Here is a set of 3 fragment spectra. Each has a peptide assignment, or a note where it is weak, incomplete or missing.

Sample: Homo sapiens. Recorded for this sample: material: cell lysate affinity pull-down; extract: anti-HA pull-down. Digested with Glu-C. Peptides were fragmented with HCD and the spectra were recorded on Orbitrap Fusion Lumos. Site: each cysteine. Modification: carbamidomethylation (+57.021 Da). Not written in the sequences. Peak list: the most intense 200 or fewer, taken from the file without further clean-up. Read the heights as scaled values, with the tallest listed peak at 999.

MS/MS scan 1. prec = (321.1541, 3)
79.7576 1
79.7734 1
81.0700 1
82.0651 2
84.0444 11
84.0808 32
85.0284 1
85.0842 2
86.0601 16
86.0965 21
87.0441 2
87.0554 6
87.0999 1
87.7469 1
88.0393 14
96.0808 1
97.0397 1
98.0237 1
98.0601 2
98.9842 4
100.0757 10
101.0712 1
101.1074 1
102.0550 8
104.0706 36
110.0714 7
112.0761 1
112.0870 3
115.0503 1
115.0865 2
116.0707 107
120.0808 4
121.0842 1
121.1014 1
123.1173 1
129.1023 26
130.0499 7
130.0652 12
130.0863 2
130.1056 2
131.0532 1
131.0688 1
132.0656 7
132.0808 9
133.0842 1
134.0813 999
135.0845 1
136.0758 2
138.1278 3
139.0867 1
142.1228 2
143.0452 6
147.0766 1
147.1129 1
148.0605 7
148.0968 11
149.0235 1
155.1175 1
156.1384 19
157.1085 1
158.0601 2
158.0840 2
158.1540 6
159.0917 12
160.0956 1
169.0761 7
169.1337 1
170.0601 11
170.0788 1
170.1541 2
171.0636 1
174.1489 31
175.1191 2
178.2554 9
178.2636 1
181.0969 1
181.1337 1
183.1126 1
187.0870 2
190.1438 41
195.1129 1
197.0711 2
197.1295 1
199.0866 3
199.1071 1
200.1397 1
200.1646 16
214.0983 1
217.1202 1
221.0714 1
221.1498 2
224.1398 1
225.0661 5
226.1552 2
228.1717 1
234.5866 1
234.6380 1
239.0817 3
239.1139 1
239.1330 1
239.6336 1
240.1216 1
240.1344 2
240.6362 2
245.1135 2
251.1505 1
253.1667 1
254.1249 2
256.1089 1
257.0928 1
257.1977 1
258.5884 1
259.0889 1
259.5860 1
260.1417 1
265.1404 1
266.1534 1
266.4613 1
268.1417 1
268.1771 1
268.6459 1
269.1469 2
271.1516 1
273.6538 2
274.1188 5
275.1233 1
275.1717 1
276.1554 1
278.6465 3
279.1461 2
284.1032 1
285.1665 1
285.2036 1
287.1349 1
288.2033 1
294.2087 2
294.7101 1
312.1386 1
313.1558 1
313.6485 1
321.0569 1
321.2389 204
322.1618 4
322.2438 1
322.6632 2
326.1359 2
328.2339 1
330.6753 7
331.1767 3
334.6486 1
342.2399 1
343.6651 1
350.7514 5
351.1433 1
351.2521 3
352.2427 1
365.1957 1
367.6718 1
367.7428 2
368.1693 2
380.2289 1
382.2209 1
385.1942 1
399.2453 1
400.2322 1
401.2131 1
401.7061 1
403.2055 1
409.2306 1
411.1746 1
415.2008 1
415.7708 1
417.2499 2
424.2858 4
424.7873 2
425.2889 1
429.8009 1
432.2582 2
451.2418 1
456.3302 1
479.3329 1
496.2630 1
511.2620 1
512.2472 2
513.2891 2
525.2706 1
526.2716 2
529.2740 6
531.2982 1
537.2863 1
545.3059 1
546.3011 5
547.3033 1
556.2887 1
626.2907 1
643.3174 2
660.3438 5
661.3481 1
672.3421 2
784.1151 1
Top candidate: DWNNRKE [tentative]
Observed mass: 960.440 Da
Marked peaks: 84.0808 [imm(K-NH3)]; 88.0393 [a1]; 159.0917 [imm(W)]; 84.0444 [imm(E-H2O)]; 102.0550 [imm(E)]; 330.6753 [y5++]; 130.0499 [y1-H2O]; 148.0605 [y1]; 87.0554 [imm(N)]; 529.2740 [y4-NH3]; 660.3438 [y5]; 546.3011 [y4]; 274.1188 [a2]; 331.1767 [y5++ M+1]; 112.0870 [imm(R-NH3)]; 432.2582 [y3]; 85.0842 [imm(K-NH3) M+1]; 643.3174 [y5-NH3]; 273.6538 [y4++]; 547.3033 [y4 M+1]; 101.1074 [imm(K)]; 265.1404 [y4-NH3++]; 276.1554 [y2]; 661.3481 [y5 M+1]; 275.1233 [a2 M+1]; 284.1032 [b2-H2O]; 160.0956 [imm(W) M+1]; 415.2008 [y6-NH3++]; 334.6486 [b5-H2O++]

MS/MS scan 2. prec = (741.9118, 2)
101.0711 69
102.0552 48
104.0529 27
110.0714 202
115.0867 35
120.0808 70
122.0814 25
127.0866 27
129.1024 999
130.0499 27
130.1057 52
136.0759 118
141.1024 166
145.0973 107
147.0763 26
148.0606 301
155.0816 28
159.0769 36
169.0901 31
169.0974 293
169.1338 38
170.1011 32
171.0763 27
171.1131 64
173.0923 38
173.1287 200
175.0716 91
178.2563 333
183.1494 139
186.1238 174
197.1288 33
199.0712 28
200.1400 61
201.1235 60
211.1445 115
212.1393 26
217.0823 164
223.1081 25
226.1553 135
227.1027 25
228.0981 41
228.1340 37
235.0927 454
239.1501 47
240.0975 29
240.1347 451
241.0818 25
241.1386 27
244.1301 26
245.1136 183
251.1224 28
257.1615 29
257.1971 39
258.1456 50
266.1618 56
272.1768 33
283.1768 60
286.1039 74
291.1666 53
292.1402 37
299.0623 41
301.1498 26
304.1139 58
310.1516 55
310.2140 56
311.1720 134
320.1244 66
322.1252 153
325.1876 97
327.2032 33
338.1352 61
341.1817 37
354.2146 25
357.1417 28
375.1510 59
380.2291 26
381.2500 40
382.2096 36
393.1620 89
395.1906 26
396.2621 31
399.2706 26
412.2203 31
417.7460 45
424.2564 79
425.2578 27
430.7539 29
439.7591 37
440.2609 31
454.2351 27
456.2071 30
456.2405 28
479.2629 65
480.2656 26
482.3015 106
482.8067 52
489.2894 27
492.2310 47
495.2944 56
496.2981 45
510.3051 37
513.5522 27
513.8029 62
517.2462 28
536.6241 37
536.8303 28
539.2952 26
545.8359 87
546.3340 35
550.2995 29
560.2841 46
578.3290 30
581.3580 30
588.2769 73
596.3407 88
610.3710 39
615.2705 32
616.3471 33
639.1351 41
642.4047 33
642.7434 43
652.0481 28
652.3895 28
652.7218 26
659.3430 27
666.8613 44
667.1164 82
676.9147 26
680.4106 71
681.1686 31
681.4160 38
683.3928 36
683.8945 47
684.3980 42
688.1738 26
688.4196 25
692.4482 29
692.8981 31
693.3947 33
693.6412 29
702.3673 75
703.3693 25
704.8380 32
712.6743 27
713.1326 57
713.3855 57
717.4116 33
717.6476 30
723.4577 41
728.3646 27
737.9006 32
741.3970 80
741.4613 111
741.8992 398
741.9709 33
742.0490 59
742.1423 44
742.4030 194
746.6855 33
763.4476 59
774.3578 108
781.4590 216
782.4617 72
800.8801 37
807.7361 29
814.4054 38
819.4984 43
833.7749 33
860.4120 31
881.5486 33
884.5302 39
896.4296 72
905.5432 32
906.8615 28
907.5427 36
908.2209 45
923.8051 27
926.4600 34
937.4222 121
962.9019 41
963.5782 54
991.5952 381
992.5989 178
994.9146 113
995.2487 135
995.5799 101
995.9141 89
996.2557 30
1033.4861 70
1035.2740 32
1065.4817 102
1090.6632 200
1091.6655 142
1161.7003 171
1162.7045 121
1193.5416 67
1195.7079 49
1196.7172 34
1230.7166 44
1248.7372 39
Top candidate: GKPVQVATPIVASSE [firm]
Modified residues: none
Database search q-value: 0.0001
Protein match: Rab11 family-interacting protein 5 (RAB11FIP5, Q9BXF6)
Observed mass: 1481.809 Da
Order taken from the database: G1-K2, V4-Q5, V6-A7
Marked peaks: 235.0927 [y2]; 240.1347 [internal VAS-H2O]; 991.5952 [b10]; 148.0606 [y1]; 169.0974 [b2-NH3]; 781.4590 [b8]; 1090.6632 [b11]; 992.5989 [b10 M+1]; 186.1238 [b2]; 1161.7003 [b12]; 217.0823 [y2-H2O]; 322.1252 [y3]; 1091.6655 [b11 M+1]; 1162.7045 [b12 M+1]; 325.1876 [internal PVQ]; 393.1620 [y4]; 596.3407 [internal PVQVAT]; 545.8359 [b11++]; 424.2564 [internal PVQV]; 702.3673 [y7]; 782.4617 [b8 M+1]; 680.4106 [b7]; 101.0711 [imm(Q)]; 283.1768 [b3]; 763.4476 [b8-H2O]; 375.1510 [y4-H2O]; 304.1139 [y3-H2O]; 495.2944 [internal PVQVA]; 310.2140 [internal PIV]; 258.1456 [internal VAS]; 102.0552 [imm(E)]; 492.2310 [y5]; 1230.7166 [b13-H2O]; 381.2500 [internal PIVA]; 1248.7372 [b13]; 681.4160 [b7 M+1]; 439.7591 [b9++]; 510.3051 [b5]; 546.3340 [b11++ M+1]; 327.2032 [internal VQV]; 170.1011 [b2-NH3 M+1]; 440.2609 [b9++ M+1]; 581.3580 [b12++]; 430.7539 [b9-H2O++]; 536.8303 [b11-H2O++]; 241.1386 [internal VAS-H2O M+1]; 130.0499 [y1-H2O]; 425.2578 [internal PVQV M+1]; 703.3693 [y7 M+1]

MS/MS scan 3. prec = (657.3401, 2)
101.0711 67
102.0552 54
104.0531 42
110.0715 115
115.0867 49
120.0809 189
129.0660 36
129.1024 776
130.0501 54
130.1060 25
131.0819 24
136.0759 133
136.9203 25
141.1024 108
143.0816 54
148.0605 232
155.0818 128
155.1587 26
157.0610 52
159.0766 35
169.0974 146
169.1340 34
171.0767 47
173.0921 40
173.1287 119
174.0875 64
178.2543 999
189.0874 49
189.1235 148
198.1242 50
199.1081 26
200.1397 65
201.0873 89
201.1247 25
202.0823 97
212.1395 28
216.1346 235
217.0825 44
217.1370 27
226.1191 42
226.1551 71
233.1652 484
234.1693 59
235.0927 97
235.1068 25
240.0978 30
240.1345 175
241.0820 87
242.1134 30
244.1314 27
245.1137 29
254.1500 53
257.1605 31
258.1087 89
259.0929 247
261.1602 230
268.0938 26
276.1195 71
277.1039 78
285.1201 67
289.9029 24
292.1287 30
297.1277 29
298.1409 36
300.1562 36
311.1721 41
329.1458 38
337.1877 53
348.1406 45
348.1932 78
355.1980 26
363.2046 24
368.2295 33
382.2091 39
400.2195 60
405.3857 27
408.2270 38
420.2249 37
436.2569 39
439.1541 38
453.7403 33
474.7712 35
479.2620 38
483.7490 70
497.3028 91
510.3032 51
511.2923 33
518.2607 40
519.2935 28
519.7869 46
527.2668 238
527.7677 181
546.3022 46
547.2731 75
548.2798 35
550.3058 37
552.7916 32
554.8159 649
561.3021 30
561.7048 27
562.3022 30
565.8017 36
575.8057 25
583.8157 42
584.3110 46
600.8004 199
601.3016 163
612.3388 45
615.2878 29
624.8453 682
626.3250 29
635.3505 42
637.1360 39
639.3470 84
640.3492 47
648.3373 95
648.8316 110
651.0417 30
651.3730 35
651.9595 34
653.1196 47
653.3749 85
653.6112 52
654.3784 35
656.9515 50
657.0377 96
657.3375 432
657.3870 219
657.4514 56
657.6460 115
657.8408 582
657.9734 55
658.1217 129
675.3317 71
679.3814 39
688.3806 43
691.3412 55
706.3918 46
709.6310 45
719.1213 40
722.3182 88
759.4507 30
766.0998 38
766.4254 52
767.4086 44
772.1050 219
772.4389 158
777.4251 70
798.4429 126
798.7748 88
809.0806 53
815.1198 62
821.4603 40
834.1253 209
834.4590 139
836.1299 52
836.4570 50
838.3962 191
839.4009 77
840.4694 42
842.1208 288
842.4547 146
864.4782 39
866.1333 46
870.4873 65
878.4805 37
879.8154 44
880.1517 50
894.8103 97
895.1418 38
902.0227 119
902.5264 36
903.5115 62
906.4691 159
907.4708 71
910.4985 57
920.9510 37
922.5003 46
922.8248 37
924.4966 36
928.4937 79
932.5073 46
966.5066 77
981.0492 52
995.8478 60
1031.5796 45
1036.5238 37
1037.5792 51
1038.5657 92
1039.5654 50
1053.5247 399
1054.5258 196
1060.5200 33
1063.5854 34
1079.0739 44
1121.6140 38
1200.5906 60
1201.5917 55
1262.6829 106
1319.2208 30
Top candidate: IFSKYQKAAEE [firm]
Modified residues: none
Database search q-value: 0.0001
Protein match: LIM domain and actin-binding protein 1 (LIMA1, Q9UHB6)
Observed mass: 1312.666 Da
Order taken from the database: K7-A8
Marked peaks: 233.1652 [a2]; 657.3375 [precursor++]; 1053.5247 [y9]; 259.0929 [y2-H2O]; 527.2668 [y9++]; 148.0605 [y1]; 261.1602 [b2]; 600.8004 [y10++]; 1054.5258 [y9 M+1]; 838.3962 [y7]; 120.0809 [imm(F)]; 527.7677 [y9++ M+1]; 601.3016 [y10++ M+1]; 136.0759 [imm(Y)]; 648.8316 [precursor-NH3++]; 648.3373 [precursor-H2O++]; 639.3470 [b5]; 277.1039 [y2]; 348.1932 [b3]; 839.4009 [y7 M+1]; 547.2731 [y5]; 675.3317 [y6]; 483.7490 [y8++]; 101.0711 [imm(Q)]; 400.2195 [internal KAAE]; 1200.5906 [y10]; 234.1693 [a2 M+1]; 1201.5917 [y10 M+1]; 102.0552 [imm(E)]; 130.0501 [y1-H2O]; 1037.5792 [b9]; 640.3492 [b5 M+1]; 348.1406 [y3]; 767.4086 [b6]; 583.8157 [b10++]; 311.1721 [b5-H2O++]; 518.2607 [y9-H2O++]; 878.4805 [b7-NH3]; 420.2249 [internal KYQ]; 548.2798 [y5 M+1]; 474.7712 [b8-H2O++]; 519.2935 [b9++]; 363.2046 [internal FSK]